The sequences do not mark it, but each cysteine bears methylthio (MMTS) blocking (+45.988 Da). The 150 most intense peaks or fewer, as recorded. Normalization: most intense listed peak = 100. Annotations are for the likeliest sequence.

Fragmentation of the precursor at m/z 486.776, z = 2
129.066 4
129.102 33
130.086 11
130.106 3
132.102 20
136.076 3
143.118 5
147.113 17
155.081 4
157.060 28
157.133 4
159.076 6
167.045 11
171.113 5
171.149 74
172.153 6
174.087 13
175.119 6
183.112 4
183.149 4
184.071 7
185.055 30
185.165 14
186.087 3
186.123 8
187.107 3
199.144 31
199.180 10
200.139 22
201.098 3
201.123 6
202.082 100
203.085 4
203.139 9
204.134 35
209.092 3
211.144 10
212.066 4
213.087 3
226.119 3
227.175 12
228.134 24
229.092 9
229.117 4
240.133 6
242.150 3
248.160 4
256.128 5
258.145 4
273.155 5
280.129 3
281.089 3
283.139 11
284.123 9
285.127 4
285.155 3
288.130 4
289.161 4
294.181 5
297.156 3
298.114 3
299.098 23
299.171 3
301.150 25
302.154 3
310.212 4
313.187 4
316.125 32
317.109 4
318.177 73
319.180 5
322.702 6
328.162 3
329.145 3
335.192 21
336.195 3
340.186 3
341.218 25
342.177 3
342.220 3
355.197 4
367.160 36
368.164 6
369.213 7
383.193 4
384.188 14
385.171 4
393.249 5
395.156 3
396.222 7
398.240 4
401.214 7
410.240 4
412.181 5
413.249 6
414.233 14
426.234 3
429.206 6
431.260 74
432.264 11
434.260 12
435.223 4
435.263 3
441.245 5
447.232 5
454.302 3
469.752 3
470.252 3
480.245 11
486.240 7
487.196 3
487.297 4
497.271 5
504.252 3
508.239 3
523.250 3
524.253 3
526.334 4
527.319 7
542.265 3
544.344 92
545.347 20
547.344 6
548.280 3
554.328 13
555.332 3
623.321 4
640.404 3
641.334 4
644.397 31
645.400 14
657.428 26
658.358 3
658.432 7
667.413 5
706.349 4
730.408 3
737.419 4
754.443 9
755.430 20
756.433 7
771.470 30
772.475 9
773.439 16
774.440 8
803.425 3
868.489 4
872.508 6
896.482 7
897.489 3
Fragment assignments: 147.113 [y1] | 204.134 [y2] | 318.177 [y3] | 431.260 [y4] | 544.344 [y5] | 657.428 [y6] | 771.470 [y7] | 202.082 [b2] | 316.125 [b3] | 429.206 [b4] | 129.102 [y1-18] | 130.086 [y1-17] | 186.123 [y2-18] | 187.107 [y2-17] | 301.150 [y3-17] | 413.249 [y4-18] | 414.233 [y4-17] | 527.319 [y5-17] | 640.404 [y6-17] | 754.443 [y7-17] | 868.489 [y8-17] | 184.071 [b2-18] | 185.055 [b2-17] | 298.114 [b3-18] | 299.098 [b3-17] | 412.181 [b4-17] | 174.087 [a2] | 288.130 [a3] | 401.214 [a4] | 199.180 [int IL-28] | 200.139 [int NI-28] | 201.098 [int NN-28] | 227.175 [int IL] | 228.134 [int NI] | 229.092 [int NN] | 285.155 [int LNG] | 341.218 [int NIL] | 342.177 [int NNI] | 398.240 [int LLNG] | 454.302 [int NILL] | 130.106 [y1-18 M+1] | 203.085 [b2 M+1] | 302.154 [y3-17 M+1] | 319.180 [y3 M+1] | 342.220 [int NIL M+1] | 432.264 [y4 M+1] | 545.347 [y5 M+1] | 658.432 [y6 M+1] | 772.475 [y7 M+1]
Possible peptides:
* SNNILLNGK: 99%
Formula: C41H73N13O14 | Calculated monoisotopic mass: 971.5400 Da | Matched intensity: 54% | Residues the ladder does not order: S1-N2

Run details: This sample is of Marchantia polymorpha origin. Digestion enzyme: trypsin. For these measurements the instrument was Orbitrap Exploris 480 and fragmentation was done by HCD.